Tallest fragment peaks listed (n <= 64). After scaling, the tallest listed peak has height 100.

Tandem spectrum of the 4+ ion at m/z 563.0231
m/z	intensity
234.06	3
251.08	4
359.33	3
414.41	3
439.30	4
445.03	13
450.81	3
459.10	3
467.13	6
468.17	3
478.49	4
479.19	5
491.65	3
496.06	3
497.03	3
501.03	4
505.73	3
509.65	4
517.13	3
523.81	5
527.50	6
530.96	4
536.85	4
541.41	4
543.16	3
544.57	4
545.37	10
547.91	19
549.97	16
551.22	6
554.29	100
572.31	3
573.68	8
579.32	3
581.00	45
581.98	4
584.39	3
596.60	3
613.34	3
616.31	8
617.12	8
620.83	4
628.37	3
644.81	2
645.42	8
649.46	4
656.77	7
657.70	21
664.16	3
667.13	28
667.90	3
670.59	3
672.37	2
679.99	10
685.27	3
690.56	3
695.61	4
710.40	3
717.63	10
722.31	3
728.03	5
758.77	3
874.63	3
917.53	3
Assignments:
y10++ 581.00
y12++ 667.13
y15+++ 549.97
y12+++ 445.03
y13++ 717.63
b9++ 545.37
y11++ 616.31
y5 579.32
Peptide call: WYHDDVTTANIRPTAAFDR (prob. 99%)
Modifications: none
Formula: C100H145N29O31
Monoisotopic mass: 2248.0661 Da
Mass error: -1.3 ppm
Share of listed intensity explained: 28%
Bonds covered: 6 of 18
Protein: DNA photolyase, putative (Tb11.01.4170, Q382U6)
Position in protein: 409-427
Organism: Trypanosoma brucei
Order taken from the database: W1-D4, D5-V6, N10-T14, A15-R19

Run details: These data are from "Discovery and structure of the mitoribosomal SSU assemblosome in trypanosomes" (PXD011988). Source species: Trypanosoma brucei brucei TREU927. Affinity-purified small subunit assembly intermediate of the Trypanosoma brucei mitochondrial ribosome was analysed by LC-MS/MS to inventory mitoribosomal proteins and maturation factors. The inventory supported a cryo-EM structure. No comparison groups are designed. Sample details: strain: TREU927; material: affinity-purified mitoribosomal small subunit assembly intermediate. For digestion, trypsin was used. The mass spectrometer was LTQ Orbitrap Elite. The fragment scans are low resolution (about ±0.5 m/z).